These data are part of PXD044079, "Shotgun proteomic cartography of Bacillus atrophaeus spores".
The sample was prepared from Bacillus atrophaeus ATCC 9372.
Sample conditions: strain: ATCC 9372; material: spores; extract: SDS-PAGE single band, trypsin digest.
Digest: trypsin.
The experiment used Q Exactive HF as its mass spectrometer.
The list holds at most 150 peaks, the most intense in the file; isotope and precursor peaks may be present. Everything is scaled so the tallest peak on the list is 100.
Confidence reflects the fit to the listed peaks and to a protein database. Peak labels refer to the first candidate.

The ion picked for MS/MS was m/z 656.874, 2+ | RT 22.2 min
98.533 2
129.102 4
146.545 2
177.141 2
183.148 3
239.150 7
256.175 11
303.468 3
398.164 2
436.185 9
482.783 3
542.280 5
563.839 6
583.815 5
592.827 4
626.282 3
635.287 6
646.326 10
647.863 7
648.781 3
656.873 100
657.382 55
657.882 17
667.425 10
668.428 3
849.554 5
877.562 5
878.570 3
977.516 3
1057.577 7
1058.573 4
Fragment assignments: [(436.185, "y3 +C[+57.0215]EK"), (646.326, "y5 +PI"), (1057.577, "y9"), (256.175, "b2 +VR"), (667.425, "b6"), (877.562, "b8 +PI"), (583.815, "b10^2 +C[+57.0215]E"), (129.102, "y1-H2O"), (239.150, "b2-NH3"), (647.863, "precursor-H2O^2"), (656.873, "precursor^2"), (668.428, "b6 isotope"), (878.570, "b8 isotope"), (1058.573, "y9 isotope")]
Rank 1: VRPSVKPIC[+57.0215]EK [good]
PTMs: carbamidomethylation on C9
Theoretical neutral mass: 1311.7333 Da
Share of listed intensity explained: 60%
Cleavages seen: 4 of 10
Protein match: Large ribosomal subunit protein bL36 (rpmJ, A0ABM5M3Q4)
Residues the ladder does not order: V1-R2, P3-K6, P7-I8, C9-E10